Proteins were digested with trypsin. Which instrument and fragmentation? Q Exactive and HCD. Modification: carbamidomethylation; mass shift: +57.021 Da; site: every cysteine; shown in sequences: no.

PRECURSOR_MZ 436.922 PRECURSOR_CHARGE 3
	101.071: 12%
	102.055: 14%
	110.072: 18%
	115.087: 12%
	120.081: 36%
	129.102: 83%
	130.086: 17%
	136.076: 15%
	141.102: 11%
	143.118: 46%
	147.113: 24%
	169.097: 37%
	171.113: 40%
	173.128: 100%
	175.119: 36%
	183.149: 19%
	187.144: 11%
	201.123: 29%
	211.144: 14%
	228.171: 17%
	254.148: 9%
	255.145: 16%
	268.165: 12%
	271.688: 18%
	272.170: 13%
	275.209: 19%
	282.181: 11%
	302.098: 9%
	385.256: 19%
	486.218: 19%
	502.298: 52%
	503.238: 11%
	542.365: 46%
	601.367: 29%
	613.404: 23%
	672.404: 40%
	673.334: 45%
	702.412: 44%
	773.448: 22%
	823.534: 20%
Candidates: {"LGDEAPIAPAVKK": "high, 99%"}
Modifications: none
Residues the ladder does not order: L1-G2, D3-A5, P6-I7, P9-V11
Matched peaks:
ion	m/z
y1	147.113
y2	275.209
y5	542.365
y5++	271.688
y6	613.404
y8	823.534
b2	171.113
b5	486.218
y1-H2O	129.102
y1-NH3	130.086
a2	143.118
internal PAV	268.165
internal API	282.181
internal GDE	302.098
imm(E)	102.055